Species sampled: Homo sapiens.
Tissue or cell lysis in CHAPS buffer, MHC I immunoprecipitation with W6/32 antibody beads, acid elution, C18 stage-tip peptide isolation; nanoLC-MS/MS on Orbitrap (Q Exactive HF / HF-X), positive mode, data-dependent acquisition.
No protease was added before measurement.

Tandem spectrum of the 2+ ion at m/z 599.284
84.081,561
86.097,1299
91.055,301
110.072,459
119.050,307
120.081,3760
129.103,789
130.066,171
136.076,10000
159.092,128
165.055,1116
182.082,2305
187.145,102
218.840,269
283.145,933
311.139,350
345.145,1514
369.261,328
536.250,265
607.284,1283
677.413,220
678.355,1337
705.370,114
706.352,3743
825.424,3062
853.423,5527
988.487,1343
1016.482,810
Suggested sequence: RYSEAVFYY
Probability: 99%
Modified residues: none
Elemental formula: C58H76N12O16
Share of listed intensity explained: 85%
Backbone bonds with an ion: 5 of 8
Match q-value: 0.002
Peak annotations:
84.081,561 "?"
86.097,1299 "?"
91.055,301 "?"
110.072,459 "?"
119.050,307 "?"
120.081,3760 "immonium F"
129.103,789 "?"
130.066,171 "?"
136.076,10000 "immonium Y"
159.092,128 "?"
165.055,1116 "?"
182.082,2305 "y1"
187.145,102 "?"
218.840,269 "?"
283.145,933 "internal FY-CO"
311.139,350 "internal FY"
345.145,1514 "y2"
369.261,328 "?"
536.250,265 "b4"
607.284,1283 "b5"
677.413,220 "?"
678.355,1337 "a6"
705.370,114 "?"
706.352,3743 "b6"
825.424,3062 "a7"
853.423,5527 "b7"
988.487,1343 "a8"
1016.482,810 "b8"